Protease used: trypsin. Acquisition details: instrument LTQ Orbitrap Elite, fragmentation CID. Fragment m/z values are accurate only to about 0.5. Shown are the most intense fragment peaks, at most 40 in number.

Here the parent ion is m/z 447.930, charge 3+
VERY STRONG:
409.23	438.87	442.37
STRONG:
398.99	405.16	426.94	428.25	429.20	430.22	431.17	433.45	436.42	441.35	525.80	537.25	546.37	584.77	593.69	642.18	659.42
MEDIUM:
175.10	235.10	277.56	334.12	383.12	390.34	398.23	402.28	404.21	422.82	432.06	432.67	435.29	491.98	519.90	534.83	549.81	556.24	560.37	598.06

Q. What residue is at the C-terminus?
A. That is arginine (R).

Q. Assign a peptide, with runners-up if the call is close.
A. RLQRLEVSQGR
Confidence: almost certain

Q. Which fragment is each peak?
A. y1 at 175.10, b5²⁺ at 334.12, b3 at 398.23, b6²⁺ at 398.99, b8²⁺ at 491.98, y9²⁺ or b4-NH3 at 537.25, y5 at 546.37, y10²⁺ at 593.69

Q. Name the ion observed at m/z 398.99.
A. You are looking at b6²⁺ at m/z 398.99, which corresponds to the first 6 residues (RLQRLE), charge 2+.

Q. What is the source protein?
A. Elongation factor Ts (tsf, A0A1E7YJL2), residues 137 to 147.

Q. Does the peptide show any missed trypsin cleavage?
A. The sequence shows 2: after R1 and R4.